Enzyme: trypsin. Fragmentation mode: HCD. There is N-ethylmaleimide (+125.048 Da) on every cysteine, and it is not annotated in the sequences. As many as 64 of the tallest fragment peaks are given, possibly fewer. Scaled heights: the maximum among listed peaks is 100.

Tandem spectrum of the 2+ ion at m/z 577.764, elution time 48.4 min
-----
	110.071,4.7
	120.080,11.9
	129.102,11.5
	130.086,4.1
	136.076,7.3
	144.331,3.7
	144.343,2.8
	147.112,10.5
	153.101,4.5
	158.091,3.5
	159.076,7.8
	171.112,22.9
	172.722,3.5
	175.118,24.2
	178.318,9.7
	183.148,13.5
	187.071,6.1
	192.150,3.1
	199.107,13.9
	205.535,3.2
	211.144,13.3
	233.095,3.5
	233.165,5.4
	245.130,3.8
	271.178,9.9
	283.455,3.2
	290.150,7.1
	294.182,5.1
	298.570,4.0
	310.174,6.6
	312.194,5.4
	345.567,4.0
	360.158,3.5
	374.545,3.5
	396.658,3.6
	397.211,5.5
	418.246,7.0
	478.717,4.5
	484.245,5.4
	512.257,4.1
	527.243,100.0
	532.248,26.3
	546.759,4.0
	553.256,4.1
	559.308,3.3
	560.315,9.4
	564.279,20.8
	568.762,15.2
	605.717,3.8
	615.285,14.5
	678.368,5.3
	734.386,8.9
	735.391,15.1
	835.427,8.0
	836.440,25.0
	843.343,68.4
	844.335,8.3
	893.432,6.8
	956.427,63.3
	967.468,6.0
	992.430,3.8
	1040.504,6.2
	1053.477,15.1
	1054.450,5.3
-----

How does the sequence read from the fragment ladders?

Taking the precursor at m/z 577.764 with its charge of 2+, we get a neutral mass of 1153.513 Da.

Here is the y series, read from the C-terminus and starting from water plus a proton (19.018):
y1 147.112: +128.094 = K
y2 310.174: +163.062 = Y
y3 397.211: +87.037 = S
y4 484.245: +87.034 = S
y5 615.285: +131.040 = M
y6 843.343: +228.058 = C(+125.05)
y7 956.427: +113.084 = L/I
y8 1053.477: +97.050 = P
Mass difference, last y ion to MH+: 101.04 = T

b series | from N-terminus | start H+ (1.007):
b2 199.107: +198.100 = a gap that may be P + T (this step gives no order)
b3 312.194: +113.087 = L/I

Assigned peptide TPLCMSSYK, theoretical mass 1153.515 Da. The steps do not tell L from I, so the letters chosen there are not shown by the ladders.

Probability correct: 99%
Peak labels:
ion	m/z
y1-H2O	129.102
y1-NH3	130.086
imm. Y	136.076
y1	147.112
a2	171.112
int. PL-CO	183.148
b2	199.107
int. PL	211.144
b3-H2O	294.182
y2	310.174
b3	312.194
y3	397.211
y7 2+	478.717
y4	484.245
y8 2+	527.243
precursor-H2O 2+	568.762
y5	615.285
y6	843.343
y7	956.427
y8	1053.477